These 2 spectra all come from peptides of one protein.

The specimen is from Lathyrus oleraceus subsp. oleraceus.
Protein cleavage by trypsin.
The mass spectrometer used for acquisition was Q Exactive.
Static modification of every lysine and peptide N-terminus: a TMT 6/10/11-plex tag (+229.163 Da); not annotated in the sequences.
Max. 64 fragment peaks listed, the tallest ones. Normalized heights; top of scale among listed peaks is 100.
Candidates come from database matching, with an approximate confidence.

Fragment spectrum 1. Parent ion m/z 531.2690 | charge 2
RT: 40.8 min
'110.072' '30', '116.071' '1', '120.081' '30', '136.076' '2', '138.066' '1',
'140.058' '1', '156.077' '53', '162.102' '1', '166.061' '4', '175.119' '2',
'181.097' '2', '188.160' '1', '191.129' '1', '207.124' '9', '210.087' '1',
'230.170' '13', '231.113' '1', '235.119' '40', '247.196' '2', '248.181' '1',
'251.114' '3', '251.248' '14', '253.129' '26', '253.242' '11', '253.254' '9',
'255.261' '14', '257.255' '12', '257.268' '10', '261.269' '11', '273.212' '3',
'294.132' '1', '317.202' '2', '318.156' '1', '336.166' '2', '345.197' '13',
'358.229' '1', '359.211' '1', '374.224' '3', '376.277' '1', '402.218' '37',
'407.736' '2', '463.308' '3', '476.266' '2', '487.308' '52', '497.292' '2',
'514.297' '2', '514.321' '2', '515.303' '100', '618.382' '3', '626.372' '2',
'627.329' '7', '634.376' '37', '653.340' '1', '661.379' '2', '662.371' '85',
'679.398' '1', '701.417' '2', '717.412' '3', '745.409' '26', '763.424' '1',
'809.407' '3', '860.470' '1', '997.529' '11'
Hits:
1. DGIFM(+15.99)PH (0.98)
Peak identities:
110.072 H immonium
120.081 F immonium
138.066 y1-H2O
156.077 y1
230.170 cleaved tag
235.119 y2-H2O
253.129 y2
317.202 a1
336.166 y3-CH4SO
345.197 b1
374.224 a2
402.218 b2
487.308 a3
497.292 b3-H2O
515.303 b3
634.376 a4
653.340 y6-CH4SO
662.371 b4
745.409 b5-CH4SO
809.407 b5

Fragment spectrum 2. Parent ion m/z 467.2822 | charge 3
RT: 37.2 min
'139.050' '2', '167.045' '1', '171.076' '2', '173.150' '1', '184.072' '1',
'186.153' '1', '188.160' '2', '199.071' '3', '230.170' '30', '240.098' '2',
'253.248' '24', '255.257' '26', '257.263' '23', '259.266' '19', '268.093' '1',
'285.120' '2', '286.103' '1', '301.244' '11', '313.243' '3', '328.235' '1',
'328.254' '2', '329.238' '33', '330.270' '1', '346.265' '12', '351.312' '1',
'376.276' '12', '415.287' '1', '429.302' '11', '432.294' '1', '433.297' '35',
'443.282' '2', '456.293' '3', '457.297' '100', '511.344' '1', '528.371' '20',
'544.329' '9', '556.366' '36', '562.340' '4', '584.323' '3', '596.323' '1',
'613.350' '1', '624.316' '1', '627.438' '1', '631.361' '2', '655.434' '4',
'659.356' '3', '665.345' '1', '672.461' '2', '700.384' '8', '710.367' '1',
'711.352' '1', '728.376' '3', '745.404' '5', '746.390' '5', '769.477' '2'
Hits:
1. VQVVNS(-18.01)EGK (0.85)
2. anything else (0.15)
Peak identities:
171.076 S(-18.01)E-CO internal
184.072 NS(-18.01) internal
199.071 S(-18.01)E internal
230.170 cleaved tag
301.244 a1
329.238 b1
376.276 y1
415.287 y2-H2O
429.302 a2
433.297 y2
457.297 b2
528.371 a3
544.329 y3-H2O
556.366 b3
562.340 y3
613.350 y4-H2O
627.438 a4
631.361 y4
655.434 b4
728.376 y5-NH3
745.404 y5
769.477 b5

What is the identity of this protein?
Cupin type-1 domain-containing protein (KIW84_032049, A0A9D4XTC5, Pisum sativum).

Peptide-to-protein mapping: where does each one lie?
DGIFMPH (435-441), VQVVNSEGK (459-467).

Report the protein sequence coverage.
Covered residues: 16/566 (3%).